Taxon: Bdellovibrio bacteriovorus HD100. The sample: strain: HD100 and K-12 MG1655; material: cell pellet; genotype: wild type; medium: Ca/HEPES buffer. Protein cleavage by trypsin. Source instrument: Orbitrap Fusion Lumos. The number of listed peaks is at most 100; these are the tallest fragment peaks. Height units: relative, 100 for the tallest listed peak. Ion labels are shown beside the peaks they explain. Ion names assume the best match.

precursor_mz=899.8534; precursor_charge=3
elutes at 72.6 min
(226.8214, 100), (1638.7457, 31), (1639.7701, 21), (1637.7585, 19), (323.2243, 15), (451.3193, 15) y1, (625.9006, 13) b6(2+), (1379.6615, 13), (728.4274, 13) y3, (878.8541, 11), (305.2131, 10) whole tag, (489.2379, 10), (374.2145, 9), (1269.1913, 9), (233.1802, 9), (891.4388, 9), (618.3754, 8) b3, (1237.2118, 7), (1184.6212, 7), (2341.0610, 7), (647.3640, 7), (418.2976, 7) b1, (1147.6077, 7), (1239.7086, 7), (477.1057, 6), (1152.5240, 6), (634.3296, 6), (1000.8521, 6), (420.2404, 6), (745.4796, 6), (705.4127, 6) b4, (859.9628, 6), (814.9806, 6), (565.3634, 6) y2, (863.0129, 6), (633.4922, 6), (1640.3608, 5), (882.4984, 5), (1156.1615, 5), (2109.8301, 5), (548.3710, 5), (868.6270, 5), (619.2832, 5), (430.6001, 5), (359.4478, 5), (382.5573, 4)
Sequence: [TMTpro]-IAESIK[TMTpro]PVYNM[Oxidation]VYNK[TMTpro] (confidence 0.90)
Mods: a TMTpro tag on the N-terminus, a TMTpro tag on K6, oxidation on M11 and a TMTpro tag on K15
Elemental formula: C105[13C]21H204N22[15N]6O33S
Calculated monoisotopic mass: 2696.5393 Da
Mass error: -0.3 ppm
Cleavages seen: 7 of 14
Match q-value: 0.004
Source protein: NADH dehydrogenase I chain L (nuoL, Q6MGN6)
Position in protein: 551-565
Organism: Bdellovibrio bacteriovorus
Observed mass: 2696.538 Da
Order not fixed by the main ion series: A2-E3, I5-K6, P7-V12